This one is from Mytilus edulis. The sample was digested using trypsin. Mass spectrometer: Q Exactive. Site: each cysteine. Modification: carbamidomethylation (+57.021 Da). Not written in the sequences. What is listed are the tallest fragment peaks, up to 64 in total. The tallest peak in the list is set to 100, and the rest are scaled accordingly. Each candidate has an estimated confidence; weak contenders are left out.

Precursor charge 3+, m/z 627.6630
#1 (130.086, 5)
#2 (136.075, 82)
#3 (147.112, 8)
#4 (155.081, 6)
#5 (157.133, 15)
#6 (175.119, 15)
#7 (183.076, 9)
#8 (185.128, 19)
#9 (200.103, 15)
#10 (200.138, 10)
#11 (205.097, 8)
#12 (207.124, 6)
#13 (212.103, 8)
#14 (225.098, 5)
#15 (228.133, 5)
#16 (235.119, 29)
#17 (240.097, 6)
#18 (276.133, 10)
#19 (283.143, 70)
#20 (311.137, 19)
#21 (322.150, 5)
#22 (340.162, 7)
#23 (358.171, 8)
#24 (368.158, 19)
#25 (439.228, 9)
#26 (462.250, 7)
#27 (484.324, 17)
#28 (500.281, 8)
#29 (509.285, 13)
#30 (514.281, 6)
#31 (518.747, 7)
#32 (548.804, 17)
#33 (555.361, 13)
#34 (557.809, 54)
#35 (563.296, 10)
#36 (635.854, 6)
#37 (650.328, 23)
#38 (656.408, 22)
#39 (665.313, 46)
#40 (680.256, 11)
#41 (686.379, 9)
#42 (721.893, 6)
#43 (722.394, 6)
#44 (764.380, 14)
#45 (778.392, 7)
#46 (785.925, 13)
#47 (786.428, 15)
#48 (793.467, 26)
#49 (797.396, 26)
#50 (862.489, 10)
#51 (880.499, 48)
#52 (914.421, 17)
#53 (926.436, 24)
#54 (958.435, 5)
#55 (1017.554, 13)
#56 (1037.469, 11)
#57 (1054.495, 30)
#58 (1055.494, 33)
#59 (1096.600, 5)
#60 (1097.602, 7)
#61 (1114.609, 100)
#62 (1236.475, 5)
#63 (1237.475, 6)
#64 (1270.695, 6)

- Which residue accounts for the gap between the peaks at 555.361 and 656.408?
  Taking the difference yields 101.047, in agreement with threonine (T), residue mass 101.048.

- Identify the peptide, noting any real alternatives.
  YFGAATGVPHSHTAPLVR 99%

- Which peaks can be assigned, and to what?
  1114.609 y10; 136.075 imm Y; 283.143 a2; 557.809 y10++; 880.499 y8; 235.119 int. PH; 793.467 y7; 656.408 y6; 311.137 b2; 368.158 b3; 548.804 y10-H2O++; 484.324 y4; 786.428 y16++ iso1; 175.119 y1; 200.103 int. GAA; 1017.554 y9; 785.925 y16++; 509.285 y9++; 555.361 y5; 862.489 y8-H2O; 276.133 int. FGA; 686.379 y13++; 205.097 int. FG; 500.281 y9-H2O++; 340.162 a3; 1270.695 y12; 722.394 y14++ iso1; 721.893 y14++; 207.124 int. PH-CO; 635.854 y12++; 225.098 int. HS; 322.150 int. PHS; 1096.600 y10-H2O

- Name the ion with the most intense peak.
  That peak, m/z 1114.609, is y10: the last 10 residues (PHSHTAPLVR), charge 1+.

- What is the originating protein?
  RP-L18e (MEDL_7091, A0A8S3Q5A9), residues 151 to 168.

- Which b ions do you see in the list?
  b2 and b3.